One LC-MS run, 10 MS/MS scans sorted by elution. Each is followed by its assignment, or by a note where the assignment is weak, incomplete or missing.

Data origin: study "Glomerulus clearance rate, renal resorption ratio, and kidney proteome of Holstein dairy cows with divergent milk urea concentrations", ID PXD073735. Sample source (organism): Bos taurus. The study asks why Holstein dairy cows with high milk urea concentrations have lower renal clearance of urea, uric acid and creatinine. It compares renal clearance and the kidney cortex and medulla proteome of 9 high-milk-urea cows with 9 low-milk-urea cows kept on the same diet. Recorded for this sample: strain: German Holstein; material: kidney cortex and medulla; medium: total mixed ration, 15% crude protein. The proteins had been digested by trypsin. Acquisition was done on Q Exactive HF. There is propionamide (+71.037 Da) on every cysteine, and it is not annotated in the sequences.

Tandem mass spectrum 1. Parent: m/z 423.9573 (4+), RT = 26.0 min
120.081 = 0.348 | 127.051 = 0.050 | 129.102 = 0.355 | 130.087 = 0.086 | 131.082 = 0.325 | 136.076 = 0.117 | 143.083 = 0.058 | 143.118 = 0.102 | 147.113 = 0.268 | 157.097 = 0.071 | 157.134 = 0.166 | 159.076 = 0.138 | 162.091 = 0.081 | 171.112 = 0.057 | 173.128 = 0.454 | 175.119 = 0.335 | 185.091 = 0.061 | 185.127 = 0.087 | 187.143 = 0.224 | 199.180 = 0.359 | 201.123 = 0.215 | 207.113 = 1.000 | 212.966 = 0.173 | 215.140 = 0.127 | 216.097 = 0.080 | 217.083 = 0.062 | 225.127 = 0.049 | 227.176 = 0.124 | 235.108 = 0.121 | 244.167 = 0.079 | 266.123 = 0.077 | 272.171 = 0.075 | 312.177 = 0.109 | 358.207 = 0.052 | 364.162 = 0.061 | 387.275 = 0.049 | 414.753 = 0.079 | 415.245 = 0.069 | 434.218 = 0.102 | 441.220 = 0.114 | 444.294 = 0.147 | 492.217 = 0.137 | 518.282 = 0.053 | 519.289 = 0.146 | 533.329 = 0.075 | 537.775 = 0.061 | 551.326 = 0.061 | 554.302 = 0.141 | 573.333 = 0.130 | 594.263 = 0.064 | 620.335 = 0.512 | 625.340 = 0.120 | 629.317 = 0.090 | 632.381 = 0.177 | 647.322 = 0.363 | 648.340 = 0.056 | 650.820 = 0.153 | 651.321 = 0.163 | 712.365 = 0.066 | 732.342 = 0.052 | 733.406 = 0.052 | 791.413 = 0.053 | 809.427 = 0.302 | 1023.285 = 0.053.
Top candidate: SFSAPEHQPSALEHR
Confidence: 0.99
From protein: Catalase (CAT, P00432) | Organism: Bos taurus | Termini: one end was not made by the enzyme | Stretches of unproven order: S1-F2, S3-A4, P5-E6, H7-Q8
Annotation: 120.08 (imm F), 175.12 (y1), 207.11 (a2), 235.11 (b2), 312.18 (y2), 364.16 (internal-PEH), 434.22 (y11^3), 441.22 (y3), 492.22 (internal-PEHQ), 537.78 (y9^2), 554.30 (y4), 625.34 (y5), 650.82 (y11^2), 651.32 (y11^2 M+1), 712.37 (y6), 791.41 (y7-H2O), 809.43 (y7)

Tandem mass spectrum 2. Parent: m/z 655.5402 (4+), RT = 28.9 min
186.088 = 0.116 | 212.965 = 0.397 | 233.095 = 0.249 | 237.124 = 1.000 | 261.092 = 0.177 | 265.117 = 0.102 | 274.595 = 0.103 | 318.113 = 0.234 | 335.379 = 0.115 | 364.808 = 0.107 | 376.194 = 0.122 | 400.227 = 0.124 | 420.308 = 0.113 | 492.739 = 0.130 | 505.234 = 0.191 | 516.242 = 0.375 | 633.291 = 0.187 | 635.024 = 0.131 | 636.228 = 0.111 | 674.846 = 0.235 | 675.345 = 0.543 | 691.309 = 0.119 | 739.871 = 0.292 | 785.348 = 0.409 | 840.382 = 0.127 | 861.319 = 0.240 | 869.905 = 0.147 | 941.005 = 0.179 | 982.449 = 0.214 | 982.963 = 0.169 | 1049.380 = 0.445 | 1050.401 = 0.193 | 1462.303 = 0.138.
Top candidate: TYCSEPEKVEKDNEDFQESNR picked at isotope +1
Confidence: 0.90
From protein: ferroxidase (CP, A0A3Q1NJB1) | Organism: Bos taurus | Stretches of unproven order: T1-Y2, C3-E5, P6-E10, K11-F16, S19-R21
Annotation: 237.12 (a2), 265.12 (b2), 376.19 (y3), 505.23 (y4), 633.29 (y5), 691.31 (y11^2), 785.35 (y19^3), 982.45 (y16^2)

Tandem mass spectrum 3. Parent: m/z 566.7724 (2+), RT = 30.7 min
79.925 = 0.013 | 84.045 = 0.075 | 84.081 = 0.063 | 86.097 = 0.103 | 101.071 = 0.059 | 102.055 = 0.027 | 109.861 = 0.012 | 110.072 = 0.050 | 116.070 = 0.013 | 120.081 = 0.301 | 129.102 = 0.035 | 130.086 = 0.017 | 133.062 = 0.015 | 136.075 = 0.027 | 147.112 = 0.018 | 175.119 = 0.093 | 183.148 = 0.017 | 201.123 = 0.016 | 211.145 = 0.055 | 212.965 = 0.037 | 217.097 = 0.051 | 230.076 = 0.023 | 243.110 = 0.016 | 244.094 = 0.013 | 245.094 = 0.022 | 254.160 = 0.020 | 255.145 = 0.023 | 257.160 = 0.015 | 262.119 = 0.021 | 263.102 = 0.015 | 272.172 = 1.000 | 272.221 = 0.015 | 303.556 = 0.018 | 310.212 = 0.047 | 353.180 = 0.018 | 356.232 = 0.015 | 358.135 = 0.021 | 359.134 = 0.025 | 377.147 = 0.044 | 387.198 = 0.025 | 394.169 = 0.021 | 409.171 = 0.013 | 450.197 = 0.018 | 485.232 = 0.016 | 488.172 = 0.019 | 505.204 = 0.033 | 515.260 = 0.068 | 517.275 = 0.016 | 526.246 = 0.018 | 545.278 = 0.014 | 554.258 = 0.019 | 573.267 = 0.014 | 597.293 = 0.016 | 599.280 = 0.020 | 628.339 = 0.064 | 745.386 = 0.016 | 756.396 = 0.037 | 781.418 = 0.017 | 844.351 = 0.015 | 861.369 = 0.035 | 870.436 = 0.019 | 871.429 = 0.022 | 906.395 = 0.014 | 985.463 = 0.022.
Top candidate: FNN[+0.9840]QLQDPR
Confidence: 0.65
Other contenders: FN[+0.9840]NQLQDPR (0.35)
Positional isomers that this scan does not fully resolve.
From protein: Dipeptidase 1 (DPEP1, Q3SZM7) | Organism: Bos taurus
Annotation, taking the likeliest candidate: 84.05 (imm Q-NH3), 86.10 (imm L/I), 101.07 (imm Q), 120.08 (imm F), 175.12 (y1), 230.08 (internal-NN[+0.9840]), 244.09 (internal-N[+0.9840]Q), 245.09 (b2-NH3), 254.16 (y2-H2O), 255.15 (y2-NH3), 262.12 (b2), 272.17 (y2), 358.14 (internal-NN[+0.9840]Q), 359.13 (b3-H2O), 377.15 (b3), 387.20 (y3), 485.23 (internal-N[+0.9840]QLQ), 488.17 (b4-NH3), 505.20 (b4), 515.26 (y4), 628.34 (y5), 756.40 (y6), 844.35 (b7-NH3), 861.37 (b7), 871.43 (y7), 985.46 (y8)

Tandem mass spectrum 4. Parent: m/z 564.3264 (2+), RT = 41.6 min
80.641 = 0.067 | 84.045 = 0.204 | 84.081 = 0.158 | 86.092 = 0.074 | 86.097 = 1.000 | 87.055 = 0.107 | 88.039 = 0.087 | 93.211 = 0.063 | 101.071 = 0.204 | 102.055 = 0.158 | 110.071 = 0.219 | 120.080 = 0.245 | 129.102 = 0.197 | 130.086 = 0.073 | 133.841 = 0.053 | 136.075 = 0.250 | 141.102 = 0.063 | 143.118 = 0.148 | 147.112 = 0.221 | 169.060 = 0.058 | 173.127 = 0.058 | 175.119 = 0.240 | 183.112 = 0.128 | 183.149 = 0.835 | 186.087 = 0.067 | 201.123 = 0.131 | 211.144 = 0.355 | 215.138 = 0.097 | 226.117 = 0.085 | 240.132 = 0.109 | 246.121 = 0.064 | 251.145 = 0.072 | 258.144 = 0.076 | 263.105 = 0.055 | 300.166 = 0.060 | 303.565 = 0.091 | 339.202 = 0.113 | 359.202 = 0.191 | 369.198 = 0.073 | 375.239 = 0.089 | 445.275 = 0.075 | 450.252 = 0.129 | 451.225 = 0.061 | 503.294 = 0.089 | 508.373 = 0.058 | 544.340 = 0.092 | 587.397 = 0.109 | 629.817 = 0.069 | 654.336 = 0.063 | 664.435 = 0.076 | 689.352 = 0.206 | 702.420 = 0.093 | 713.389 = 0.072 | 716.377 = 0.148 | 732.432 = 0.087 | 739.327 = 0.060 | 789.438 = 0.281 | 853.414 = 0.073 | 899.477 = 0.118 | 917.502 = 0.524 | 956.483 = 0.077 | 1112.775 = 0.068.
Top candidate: PIQSDLVTVR
Confidence: 0.99
Stretches of unproven order: P1-I2, T8-V9
Annotation: 84.05 (imm Q-NH3), 86.10 (imm L/I), 88.04 (imm D), 101.07 (imm Q), 173.13 (internal-VT-CO), 175.12 (y1), 183.11 (internal-VT-H2O), 183.15 (a2), 201.12 (internal-VT), 211.14 (b2), 339.20 (b3), 375.24 (y3), 450.25 (y8-H2O^2), 587.40 (y5), 654.34 (b6), 702.42 (y6), 789.44 (y7), 899.48 (y8-H2O), 917.50 (y8)

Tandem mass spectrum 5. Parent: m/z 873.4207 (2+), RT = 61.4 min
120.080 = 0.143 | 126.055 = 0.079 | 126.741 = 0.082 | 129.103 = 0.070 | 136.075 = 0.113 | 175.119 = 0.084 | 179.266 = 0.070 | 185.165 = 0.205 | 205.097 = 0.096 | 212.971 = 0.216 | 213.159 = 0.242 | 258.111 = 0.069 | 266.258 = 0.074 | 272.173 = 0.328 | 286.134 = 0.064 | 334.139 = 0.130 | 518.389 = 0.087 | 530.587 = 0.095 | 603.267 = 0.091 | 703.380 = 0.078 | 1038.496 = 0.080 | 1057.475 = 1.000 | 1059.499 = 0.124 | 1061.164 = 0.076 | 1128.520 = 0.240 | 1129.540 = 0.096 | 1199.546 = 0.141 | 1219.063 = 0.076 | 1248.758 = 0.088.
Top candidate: VLFGEAAPLEDDSEPR picked at isotope +1
Confidence: 0.90
From protein: Huntingtin (HTT, E1B8E7) | Organism: Bos taurus | Stretches of unproven order: V1-L2, F3-E5, P8-D11, D12-E14
Annotation: 120.08 (imm F), 175.12 (y1), 185.17 (a2), 205.10 (internal-FG), 213.16 (b2), 272.17 (y2), 334.14 (internal-FGE), 603.27 (y5), 1057.48 (y9), 1128.52 (y10), 1199.55 (y11)

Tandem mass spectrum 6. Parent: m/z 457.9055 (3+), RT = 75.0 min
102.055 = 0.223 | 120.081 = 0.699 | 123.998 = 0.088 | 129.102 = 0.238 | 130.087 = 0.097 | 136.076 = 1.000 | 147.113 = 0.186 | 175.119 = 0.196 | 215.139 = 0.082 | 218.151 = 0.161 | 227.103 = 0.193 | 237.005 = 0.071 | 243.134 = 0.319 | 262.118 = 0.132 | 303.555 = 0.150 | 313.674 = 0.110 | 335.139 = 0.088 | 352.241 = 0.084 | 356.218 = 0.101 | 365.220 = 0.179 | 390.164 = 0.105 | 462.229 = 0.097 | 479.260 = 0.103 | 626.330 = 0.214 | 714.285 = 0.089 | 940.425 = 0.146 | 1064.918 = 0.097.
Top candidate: LEIPEYFNFAK picked at isotope +1
Confidence: 0.99
From protein: medium-chain acyl-CoA ligase (ACSM3, F1MES1) | Organism: Bos taurus | Stretches of unproven order: L1-E2, P4-Y6
Annotation: 102.06 (imm E), 120.08 (imm F), 129.10 (y1-H2O), 130.09 (y1-NH3), 136.08 (imm Y), 147.11 (y1), 215.14 (a2), 218.15 (y2), 227.10 (internal-PE), 243.13 (b2), 262.12 (internal-FN), 313.67 (y5^2), 356.22 (b3), 365.22 (y3), 390.16 (internal-PEY), 462.23 (y4-NH3), 479.26 (y4), 626.33 (y5)

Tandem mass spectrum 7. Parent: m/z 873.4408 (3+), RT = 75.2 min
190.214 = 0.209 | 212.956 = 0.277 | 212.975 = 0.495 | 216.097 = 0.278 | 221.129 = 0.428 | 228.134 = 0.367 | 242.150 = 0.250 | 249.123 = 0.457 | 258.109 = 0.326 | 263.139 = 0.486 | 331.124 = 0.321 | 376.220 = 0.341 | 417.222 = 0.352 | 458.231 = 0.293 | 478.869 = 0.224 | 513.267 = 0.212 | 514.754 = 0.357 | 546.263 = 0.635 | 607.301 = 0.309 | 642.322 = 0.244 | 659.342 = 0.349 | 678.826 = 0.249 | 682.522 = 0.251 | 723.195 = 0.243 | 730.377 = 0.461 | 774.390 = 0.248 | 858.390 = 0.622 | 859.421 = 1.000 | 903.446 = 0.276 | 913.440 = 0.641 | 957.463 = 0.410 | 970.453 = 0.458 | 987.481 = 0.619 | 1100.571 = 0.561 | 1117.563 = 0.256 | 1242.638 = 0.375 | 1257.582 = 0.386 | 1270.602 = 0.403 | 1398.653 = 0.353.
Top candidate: PSSLLGSAM[+15.9949]PASTSAAALQEALENAGR picked at isotope +2
Confidence: 0.90
From protein: Nuclear pore complex protein Nup155 (NUP155, A0A3Q1M9F3) | Organism: Bos taurus | Stretches of unproven order: P1-P10, A11-A15, N24-R27
Annotation: 216.10 (internal-GSA), 417.22 (y4), 546.26 (y5), 642.32 (y6-NH3), 659.34 (y6), 730.38 (y7), 859.42 (y8), 957.46 (b10), 970.45 (y9-NH3), 987.48 (y9), 1100.57 (y10), 1242.64 (y12)

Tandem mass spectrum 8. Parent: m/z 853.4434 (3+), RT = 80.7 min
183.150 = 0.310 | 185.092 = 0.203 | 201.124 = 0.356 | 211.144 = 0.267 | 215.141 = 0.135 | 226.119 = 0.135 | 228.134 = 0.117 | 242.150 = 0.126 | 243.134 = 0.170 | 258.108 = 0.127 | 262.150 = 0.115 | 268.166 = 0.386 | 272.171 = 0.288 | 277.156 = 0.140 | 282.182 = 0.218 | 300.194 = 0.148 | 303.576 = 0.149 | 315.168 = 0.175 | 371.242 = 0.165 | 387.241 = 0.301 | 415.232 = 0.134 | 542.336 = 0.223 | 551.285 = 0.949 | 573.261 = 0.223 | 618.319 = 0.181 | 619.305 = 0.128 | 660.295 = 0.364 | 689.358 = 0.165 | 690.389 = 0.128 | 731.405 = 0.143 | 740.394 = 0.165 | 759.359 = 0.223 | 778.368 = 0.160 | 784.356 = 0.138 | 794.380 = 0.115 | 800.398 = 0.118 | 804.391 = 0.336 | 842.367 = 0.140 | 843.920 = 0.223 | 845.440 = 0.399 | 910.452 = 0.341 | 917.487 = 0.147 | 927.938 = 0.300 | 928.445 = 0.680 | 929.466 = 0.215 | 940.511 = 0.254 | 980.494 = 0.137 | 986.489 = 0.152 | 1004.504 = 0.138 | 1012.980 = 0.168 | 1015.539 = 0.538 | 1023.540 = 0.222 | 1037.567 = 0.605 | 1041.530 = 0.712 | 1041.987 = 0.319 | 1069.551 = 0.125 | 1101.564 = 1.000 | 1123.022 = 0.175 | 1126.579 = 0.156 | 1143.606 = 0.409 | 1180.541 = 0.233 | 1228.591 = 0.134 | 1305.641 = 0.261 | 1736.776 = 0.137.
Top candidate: LSVLEEEQLPLGFPSIDM[+15.9949]GPQLK picked at isotope +2
Confidence: 0.98
From protein: Receptor-type tyrosine-protein phosphatase F (PTPRF, A7MBJ4) | Organism: Bos taurus | Stretches of unproven order: L1-S2, L4-E7, P10-L11, G12-F13, G19-K23
Annotation: 201.12 (b2), 268.17 (internal-PLG), 282.18 (b3-H2O), 300.19 (b3), 415.23 (internal-PLGF), 542.34 (y5), 551.29 (y10^2), 689.36 (y6), 740.39 (y7-CH4SO), 800.40 (b7), 804.39 (y7), 910.45 (b8-H2O), 917.49 (y8), 928.45 (b8), 940.51 (y9-CH4SO), 986.49 (y9-H2O), 1004.50 (y9), 1023.54 (b9-H2O), 1037.57 (y10-CH4SO), 1041.53 (b9), 1101.56 (y10), 1305.64 (y12)

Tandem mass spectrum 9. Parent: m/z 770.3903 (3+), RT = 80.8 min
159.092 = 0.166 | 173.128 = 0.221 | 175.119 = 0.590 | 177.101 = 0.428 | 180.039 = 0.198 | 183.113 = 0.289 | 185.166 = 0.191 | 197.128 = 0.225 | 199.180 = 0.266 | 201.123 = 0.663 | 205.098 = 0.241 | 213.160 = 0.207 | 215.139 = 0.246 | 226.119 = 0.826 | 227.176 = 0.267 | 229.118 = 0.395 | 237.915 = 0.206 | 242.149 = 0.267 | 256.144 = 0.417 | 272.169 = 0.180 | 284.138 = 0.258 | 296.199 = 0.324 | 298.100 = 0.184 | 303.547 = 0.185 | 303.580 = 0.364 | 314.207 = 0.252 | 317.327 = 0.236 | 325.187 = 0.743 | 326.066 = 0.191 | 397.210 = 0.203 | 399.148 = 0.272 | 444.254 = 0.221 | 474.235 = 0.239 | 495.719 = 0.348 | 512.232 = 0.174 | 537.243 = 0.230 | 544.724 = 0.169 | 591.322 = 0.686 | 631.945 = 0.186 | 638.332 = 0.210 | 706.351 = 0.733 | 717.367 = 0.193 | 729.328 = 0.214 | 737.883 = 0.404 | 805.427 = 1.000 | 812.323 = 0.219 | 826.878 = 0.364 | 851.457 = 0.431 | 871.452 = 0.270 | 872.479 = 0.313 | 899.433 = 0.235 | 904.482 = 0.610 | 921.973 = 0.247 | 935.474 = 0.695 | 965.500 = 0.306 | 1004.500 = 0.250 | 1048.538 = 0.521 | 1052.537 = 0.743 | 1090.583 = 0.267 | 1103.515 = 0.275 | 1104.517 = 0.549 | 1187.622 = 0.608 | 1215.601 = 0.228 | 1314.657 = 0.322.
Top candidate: QGDPNYHPVLPWVVDFTAPR picked at isotope +1
Confidence: 0.99
From protein: WD repeat-containing protein 81 (WDR81, A0A3S5ZPK5) | Organism: Bos taurus | Stretches of unproven order: Q1-H7, P8-L10, T17-A18
Annotation: 159.09 (imm W), 175.12 (y1), 272.17 (y2), 444.25 (y4), 495.72 (b9-H2O^2), 591.32 (y5), 706.35 (y6), 805.43 (y7), 812.32 (b7), 904.48 (y8), 1090.58 (y9), 1103.52 (b10-H2O), 1104.52 (b10-NH3), 1187.62 (y10)

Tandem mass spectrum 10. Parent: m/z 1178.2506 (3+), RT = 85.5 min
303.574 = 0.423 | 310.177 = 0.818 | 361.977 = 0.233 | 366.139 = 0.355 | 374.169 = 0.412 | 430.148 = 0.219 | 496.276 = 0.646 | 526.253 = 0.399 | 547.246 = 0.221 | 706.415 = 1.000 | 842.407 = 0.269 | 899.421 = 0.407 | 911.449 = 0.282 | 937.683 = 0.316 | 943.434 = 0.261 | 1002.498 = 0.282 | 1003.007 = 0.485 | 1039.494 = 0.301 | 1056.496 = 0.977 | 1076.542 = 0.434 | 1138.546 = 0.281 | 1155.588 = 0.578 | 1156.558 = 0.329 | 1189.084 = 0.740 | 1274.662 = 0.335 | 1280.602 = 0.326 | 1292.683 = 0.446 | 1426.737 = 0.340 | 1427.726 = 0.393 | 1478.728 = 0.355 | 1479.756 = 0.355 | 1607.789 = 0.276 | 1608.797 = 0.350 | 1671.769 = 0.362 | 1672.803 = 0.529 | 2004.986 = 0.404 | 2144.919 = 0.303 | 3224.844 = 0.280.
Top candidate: VDGWEQDLLVPEFPEGLEWLNTEEPISVYK picked at isotope +1
Confidence: 0.90
From protein: NHL repeat-containing protein 2 (NHLRC2, A4IF69) | Organism: Bos taurus | Stretches of unproven order: V1-L8, P11-F13, P14-L17, L20-E24, P25-I26, S27-V28, Y29-K30
Annotation: 310.18 (y2), 374.17 (internal-PEF), 496.28 (y4), 526.25 (internal-PEGLE), 706.42 (y6), 943.43 (b8), 1002.50 (y17^2), 1003.01 (y17^2 M+1), 1056.50 (b9), 1138.55 (b10-NH3), 1155.59 (b10), 1189.08 (y20^2), 1274.66 (y11-H2O), 1292.68 (y11), 1478.73 (y12), 1607.79 (y13), 1608.80 (y13 M+1)